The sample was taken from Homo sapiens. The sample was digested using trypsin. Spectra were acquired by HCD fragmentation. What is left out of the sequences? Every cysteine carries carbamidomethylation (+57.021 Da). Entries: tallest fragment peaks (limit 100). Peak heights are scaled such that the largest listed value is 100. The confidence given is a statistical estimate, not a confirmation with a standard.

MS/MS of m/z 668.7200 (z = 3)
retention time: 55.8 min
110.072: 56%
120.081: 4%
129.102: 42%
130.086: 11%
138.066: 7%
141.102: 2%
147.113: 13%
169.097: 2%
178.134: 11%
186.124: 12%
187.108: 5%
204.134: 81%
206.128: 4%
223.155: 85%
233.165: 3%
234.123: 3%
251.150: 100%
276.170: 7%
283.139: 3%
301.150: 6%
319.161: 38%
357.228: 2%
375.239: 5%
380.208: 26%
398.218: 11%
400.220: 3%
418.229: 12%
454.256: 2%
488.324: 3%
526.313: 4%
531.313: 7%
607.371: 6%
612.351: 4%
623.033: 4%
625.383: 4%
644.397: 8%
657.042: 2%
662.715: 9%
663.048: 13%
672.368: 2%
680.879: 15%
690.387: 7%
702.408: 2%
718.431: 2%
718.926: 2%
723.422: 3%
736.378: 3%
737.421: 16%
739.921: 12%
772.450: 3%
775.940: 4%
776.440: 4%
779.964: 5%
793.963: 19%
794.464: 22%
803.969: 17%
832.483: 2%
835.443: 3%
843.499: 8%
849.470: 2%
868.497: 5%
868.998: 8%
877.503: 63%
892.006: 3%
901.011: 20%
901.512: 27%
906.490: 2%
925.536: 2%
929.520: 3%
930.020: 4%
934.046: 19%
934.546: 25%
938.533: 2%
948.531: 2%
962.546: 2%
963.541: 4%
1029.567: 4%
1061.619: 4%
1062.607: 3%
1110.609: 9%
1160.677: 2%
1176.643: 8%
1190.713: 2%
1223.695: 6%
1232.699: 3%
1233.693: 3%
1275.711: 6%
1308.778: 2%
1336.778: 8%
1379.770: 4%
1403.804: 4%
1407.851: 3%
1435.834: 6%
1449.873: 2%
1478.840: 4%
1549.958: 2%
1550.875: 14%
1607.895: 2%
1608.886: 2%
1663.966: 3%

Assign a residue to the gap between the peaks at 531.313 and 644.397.
The difference is 113.084, which corresponds to leucine or isoleucine (L/I), residue mass 113.084.

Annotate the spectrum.
m/z 147.113: y1
m/z 204.134: y2
m/z 319.161: y3
m/z 418.229: y4
m/z 531.313: y5
m/z 644.397: y6
m/z 906.490: y8
m/z 1232.699: y11
m/z 1379.770: y12
m/z 690.387: y12^2+
m/z 1478.840: y13
m/z 739.921: y13^2+
m/z 803.969: y14^2+
m/z 877.503: y15^2+
m/z 934.046: y16^2+
m/z 623.033: y16^3+
m/z 251.150: b2
m/z 398.218: b3
m/z 526.313: b4
m/z 625.383: b5
m/z 772.450: b6
m/z 680.879: b11^2+
m/z 737.421: b12^2+
m/z 793.963: b13^2+
m/z 843.499: b14^2+
m/z 901.011: b15^2+
m/z 929.520: b16^2+
m/z 129.102: y1-18
m/z 130.086: y1-17
m/z 186.124: y2-18
m/z 187.108: y2-17
m/z 301.150: y3-18
m/z 400.220: y4-18
m/z 868.497: y15-18^2+
m/z 868.998: y15-17^2+
m/z 380.208: b3-18
m/z 607.371: b5-18
m/z 925.536: b8-17
m/z 672.368: b11-17^2+
m/z 892.006: b15-18^2+
m/z 223.155: a2
m/z 662.715: precursor-18^3+
m/z 663.048: precursor-17^3+
m/z 276.170: int FK
m/z 375.239: int FKV
m/z 488.324: int LFKV
m/z 110.072: imm. H
m/z 120.081: imm. F
m/z 794.464: b13^2+ 13C
m/z 901.512: b15^2+ 13C
m/z 930.020: b16^2+ 13C
m/z 934.546: y16^2+ 13C
m/z 1233.693: y11 13C

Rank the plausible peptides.
HLFKVFGIRFDILVDGK
Confidence: 99%